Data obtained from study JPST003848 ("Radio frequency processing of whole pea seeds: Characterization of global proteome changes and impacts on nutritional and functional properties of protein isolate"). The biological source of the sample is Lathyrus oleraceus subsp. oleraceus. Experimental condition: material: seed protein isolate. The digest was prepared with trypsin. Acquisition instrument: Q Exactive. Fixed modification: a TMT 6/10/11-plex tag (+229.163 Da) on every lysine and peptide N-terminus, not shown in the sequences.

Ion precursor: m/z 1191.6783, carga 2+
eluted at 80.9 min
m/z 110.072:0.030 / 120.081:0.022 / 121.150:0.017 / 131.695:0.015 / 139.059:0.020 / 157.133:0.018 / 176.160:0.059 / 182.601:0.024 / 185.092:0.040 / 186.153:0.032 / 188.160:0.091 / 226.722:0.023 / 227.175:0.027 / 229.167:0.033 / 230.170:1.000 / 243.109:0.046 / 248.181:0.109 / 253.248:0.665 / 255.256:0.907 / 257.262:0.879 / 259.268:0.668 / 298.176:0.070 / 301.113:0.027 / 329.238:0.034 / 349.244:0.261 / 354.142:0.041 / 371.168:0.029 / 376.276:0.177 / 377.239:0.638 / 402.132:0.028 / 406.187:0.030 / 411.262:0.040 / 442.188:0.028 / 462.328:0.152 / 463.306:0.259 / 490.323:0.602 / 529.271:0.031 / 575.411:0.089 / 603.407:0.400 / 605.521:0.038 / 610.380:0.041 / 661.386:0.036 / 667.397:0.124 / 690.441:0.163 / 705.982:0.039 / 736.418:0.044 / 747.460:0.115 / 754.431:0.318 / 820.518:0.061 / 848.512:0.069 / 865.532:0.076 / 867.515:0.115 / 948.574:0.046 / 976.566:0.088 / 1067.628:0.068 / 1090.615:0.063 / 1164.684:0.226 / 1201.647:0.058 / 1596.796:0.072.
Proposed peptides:
  FLLSGTQNQPSLLSGFSK - secure, 99%
Modifications: only the fixed ones
Chemical formula: C103[13C]8H178N24[15N]2O31
Calculated monoisotopic mass: 2381.3360 Da
Bond coverage: 16 of 17
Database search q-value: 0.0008
Order not fixed by the main ion series: S11-L12
Identified fragments: immonium F (120.081); internal PS (185.092); internal LL (227.175); cleaved tag (230.170); internal QN (243.109); internal PSL (298.176); a1 (349.244); internal QNQ (371.168); y1 (376.276); b1 (377.239); internal PSLL (411.262); a2 (462.328); y2 (463.306); b2 (490.323); a3 (575.411); b3 (603.407); y3 (610.380); y4 (667.397); b4 (690.441); y5-H2O (736.418); b5 (747.460); y5 (754.431); a6 (820.518); b6 (848.512); y6 (867.515); a7 (948.574); b7 (976.566); y8 (1067.628); b8 (1090.615); y9 (1164.684); b9-NH3 (1201.647)